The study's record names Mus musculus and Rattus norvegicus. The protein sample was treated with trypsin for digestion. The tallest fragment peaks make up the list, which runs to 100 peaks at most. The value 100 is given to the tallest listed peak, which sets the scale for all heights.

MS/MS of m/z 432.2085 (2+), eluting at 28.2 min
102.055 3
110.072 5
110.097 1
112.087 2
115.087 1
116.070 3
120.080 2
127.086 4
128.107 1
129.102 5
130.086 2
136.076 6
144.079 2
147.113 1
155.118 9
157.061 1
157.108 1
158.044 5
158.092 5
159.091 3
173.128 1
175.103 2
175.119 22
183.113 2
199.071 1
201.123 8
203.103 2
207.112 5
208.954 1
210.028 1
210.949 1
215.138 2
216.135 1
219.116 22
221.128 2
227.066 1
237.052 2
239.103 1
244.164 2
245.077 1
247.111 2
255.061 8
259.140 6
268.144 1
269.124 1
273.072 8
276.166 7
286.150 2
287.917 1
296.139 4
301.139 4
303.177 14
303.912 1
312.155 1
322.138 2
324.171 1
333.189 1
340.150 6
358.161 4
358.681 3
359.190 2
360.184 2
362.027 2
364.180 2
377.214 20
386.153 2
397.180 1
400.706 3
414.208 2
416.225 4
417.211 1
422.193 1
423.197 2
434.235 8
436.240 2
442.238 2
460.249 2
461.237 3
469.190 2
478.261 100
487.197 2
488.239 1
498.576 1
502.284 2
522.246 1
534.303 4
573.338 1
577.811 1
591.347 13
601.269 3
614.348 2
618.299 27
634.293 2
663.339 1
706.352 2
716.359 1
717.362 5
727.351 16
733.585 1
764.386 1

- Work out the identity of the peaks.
  175.119 -> y1 | 276.166 -> y2 | 377.214 -> y3 | 478.261 -> y4 | 591.347 -> y5 | 158.044 -> b1 | 273.072 -> b2 | 386.153 -> b3 | 487.197 -> b4 | 157.108 -> y1-H2O | 158.092 -> y1-NH3 | 259.140 -> y2-NH3 | 360.184 -> y3-NH3 | 460.249 -> y4-H2O | 461.237 -> y4-NH3 | 573.338 -> y5-H2O | 255.061 -> b2-H2O | 469.190 -> b4-H2O | 245.077 -> a2 | 358.161 -> a3 | 203.103 -> internal TT | 215.138 -> internal IT | 102.055 -> imm(E) | 112.087 -> imm(R-NH3)

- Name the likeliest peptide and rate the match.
  [+27.9949]-EDITTTR
Confidence in the match: strong, 90%

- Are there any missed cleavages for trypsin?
  Missed cleavages: none.

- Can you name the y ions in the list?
  y1, y2, y3, y4 and y5.

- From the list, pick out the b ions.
  b1, b2, b3 and b4.

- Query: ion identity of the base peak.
  The peak at m/z 478.261 is y4: the last 4 residues (TTTR), charge 1+.